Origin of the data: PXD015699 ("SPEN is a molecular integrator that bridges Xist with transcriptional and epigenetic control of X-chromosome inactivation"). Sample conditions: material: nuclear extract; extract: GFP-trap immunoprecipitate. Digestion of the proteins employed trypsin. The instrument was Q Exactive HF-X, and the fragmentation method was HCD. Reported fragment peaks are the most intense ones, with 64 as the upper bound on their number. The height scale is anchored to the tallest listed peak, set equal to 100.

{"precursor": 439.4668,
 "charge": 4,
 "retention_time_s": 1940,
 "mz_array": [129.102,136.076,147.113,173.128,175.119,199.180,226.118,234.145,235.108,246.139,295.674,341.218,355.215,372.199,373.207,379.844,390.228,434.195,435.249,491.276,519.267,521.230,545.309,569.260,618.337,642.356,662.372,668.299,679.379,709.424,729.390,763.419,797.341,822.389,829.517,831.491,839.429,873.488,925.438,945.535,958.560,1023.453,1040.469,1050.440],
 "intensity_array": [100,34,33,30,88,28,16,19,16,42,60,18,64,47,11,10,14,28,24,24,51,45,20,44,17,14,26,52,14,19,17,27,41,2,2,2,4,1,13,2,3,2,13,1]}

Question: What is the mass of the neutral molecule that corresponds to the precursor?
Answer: 1753.838 Da [(m/z − 1.00728) × 4].

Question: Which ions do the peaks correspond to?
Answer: {"y1": 175.12, "b3": 372.20, "y10^3": 379.84, "y4": 434.20, "a4": 491.28, "b4": 519.27, "y5": 521.23, "y10^2": 569.26, "b5": 618.34, "y6": 668.30, "y7": 797.34, "y8": 925.44, "y9": 1040.47}

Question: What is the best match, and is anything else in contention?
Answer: TNRFVPDKEFSGSDR
Match confidence: high, 99%

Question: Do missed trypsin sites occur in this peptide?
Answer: 2, on the C-terminal side of R3 and K8.